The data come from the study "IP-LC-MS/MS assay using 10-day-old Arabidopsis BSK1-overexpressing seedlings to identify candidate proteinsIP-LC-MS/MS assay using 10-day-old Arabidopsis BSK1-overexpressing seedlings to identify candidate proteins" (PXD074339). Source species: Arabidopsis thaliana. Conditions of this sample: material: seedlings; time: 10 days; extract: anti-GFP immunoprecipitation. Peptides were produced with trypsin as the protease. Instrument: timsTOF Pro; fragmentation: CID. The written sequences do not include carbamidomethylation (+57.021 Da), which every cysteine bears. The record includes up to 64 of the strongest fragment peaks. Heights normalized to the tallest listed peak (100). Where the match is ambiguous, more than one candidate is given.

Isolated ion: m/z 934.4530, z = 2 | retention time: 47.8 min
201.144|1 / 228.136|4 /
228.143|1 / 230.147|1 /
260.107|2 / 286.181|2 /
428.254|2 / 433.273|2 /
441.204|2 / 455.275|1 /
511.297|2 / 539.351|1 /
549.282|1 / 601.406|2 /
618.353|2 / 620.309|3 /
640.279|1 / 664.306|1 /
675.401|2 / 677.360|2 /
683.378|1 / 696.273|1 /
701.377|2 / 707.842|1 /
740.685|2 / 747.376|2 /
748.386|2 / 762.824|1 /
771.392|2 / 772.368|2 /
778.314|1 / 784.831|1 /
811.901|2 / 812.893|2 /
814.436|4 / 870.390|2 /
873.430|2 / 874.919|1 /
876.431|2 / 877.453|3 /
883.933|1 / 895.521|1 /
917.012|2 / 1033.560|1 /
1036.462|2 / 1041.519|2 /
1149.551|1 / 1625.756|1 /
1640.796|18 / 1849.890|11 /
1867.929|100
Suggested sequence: NLVQTYLCEEWKER
Conf.: high
Modified residues: only the fixed ones | Calculated mass: 1866.8934 Da | Backbone bonds with an ion: 8 of 13 | Residues whose order the peaks leave open: V3-Q4, T5-Y6, W11-R14
Peak identities:
parent: 1867.929
y12: 1640.796
b2: 228.136
y13^2: 877.453
y6: 876.431
y7: 1036.462
y4: 618.353
b6-H2O: 701.377
y5: 747.376
y12-H2O^2: 811.901
y8: 1149.551
b4: 455.275